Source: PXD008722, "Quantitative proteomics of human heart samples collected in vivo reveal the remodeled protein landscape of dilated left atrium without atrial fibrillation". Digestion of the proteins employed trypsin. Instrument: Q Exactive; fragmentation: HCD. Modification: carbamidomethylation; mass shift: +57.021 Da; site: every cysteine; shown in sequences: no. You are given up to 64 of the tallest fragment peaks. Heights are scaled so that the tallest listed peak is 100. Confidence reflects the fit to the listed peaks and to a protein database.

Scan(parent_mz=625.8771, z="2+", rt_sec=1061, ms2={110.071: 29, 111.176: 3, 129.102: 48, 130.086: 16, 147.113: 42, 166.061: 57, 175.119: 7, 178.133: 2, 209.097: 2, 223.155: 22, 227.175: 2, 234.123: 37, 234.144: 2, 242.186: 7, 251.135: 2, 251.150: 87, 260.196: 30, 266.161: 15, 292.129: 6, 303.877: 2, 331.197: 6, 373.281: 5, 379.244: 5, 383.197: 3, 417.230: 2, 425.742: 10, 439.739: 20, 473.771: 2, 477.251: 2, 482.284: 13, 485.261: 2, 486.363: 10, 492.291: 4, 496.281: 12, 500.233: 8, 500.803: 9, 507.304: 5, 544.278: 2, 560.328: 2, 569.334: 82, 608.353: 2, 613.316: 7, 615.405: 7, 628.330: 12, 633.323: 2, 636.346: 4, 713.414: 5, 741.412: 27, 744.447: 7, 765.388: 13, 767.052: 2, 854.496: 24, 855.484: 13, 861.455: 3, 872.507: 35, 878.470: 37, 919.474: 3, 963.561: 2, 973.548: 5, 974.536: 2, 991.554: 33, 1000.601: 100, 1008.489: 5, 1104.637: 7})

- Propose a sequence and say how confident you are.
  IHKQEELIIK
Confidence: secure

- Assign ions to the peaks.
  [(1000.601, "y8"), (251.150, "b2"), (569.334, "y9 2+"), (129.102, "y1-H2O"), (147.113, "y1"), (878.470, "b7"), (872.507, "y7"), (991.554, "b8"), (260.196, "y2"), (110.071, "immonium H"), (854.496, "y7-H2O"), (223.155, "a2"), (439.739, "b7 2+"), (130.086, "y1-NH3"), (266.161, "int. HK"), (765.388, "b6"), (855.484, "y7-NH3"), (496.281, "b8 2+"), (486.363, "y4"), (500.803, "y8 2+"), (500.233, "int. QEEL"), (744.447, "y6"), (1104.637, "b9"), (615.405, "y5"), (242.186, "y2-H2O"), (973.548, "b8-H2O"), (379.244, "b3"), (373.281, "y3"), (507.304, "b4"), (636.346, "b5"), (492.291, "y8-NH3 2+"), (383.197, "b6 2+"), (608.353, "a5"), (485.261, "int. EELI"), (560.328, "y9-H2O 2+"), (227.175, "int. LI"), (974.536, "b8-NH3"), (963.561, "a8")]

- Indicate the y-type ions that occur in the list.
  y1, y2, y3, y4, y5, y6, y7, y8 and y9.

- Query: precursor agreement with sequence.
  Using the theoretical m/z of 625.8770, one obtains an error of +0.2 ppm.

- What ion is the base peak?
  You are looking at y8 at m/z 1000.601, which corresponds to the last 8 residues (KQEELIIK), charge 1+.